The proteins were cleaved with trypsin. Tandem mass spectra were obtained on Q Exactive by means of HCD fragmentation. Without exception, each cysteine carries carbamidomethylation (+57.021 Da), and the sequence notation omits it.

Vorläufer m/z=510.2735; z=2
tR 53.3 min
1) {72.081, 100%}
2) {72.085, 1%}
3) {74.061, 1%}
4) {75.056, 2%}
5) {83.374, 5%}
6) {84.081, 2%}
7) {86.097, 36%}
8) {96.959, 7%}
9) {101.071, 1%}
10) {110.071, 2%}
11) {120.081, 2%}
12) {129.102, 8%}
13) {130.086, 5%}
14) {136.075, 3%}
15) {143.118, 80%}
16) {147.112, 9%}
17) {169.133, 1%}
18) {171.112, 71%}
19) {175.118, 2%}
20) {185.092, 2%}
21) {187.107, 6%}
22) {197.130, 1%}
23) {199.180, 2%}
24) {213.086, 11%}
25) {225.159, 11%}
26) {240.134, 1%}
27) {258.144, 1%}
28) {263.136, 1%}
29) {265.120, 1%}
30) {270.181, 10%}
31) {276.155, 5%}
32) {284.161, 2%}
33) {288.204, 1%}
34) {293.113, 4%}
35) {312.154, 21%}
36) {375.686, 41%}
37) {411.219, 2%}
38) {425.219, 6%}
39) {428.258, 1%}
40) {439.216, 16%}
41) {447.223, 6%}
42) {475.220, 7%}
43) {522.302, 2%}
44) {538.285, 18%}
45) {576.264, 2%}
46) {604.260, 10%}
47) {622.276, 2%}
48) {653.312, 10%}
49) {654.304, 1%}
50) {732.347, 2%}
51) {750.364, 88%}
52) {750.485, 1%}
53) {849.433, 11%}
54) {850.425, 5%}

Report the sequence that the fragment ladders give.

For the precursor at m/z 510.2735 in charge state 2+, the neutral mass is 1018.532 Da.

y series, C-terminal residue first, counted from water plus a proton (19.018):
y1 147.112: +128.094 = K
y2 276.155: +129.043 = E
y3 439.216: +163.061 = Y
y4 538.285: +99.069 = V
y5 653.312: +115.027 = D
y6 750.364: +97.052 = P
y7 849.433: +99.069 = V
From the end of the y ladder to the whole peptide (MH+): 170.11 = tentatively A + V, or G + L/I, order unknown

We read the b series from the N-terminus, starting from a proton (1.007):
b2 171.112: +170.105 = tentatively A + V, or G + L/I, order unknown
b3 270.181: +99.069 = V

Result: [170.105]VPDVYEK, incomplete where a mass is shown.

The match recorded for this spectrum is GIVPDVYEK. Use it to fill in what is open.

Gap 170.105 -> GI (170.106)
Calculated mass 1018.534 Da; observed 1018.532 Da.

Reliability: almost certain
Identified fragments: V immonium (72.081) | y6 (750.364) | a2 (143.118) | b2 (171.112) | y6^2 (375.686) | L/I immonium (86.097) | internal VPD (312.154) | y4 (538.285) | y3 (439.216) | y7 (849.433) | internal PD (213.086) | b3 (270.181) | y5 (653.312) | internal PDVYE (604.260) | y1 (147.112) | y1-H2O (129.102) | internal PDVY (475.220) | y7^2 (425.219) | y2 (276.155) | y1-NH3 (130.086) | internal YE (293.113) | Y immonium (136.075) | internal VPDV (411.219) | K-NH3 immonium (84.081) | y6-H2O (732.347) | internal PD-CO (185.092) | internal VY (263.136) | internal VP (197.130) | y2-H2O (258.144) | internal VP-CO (169.133) | internal YE-CO (265.120)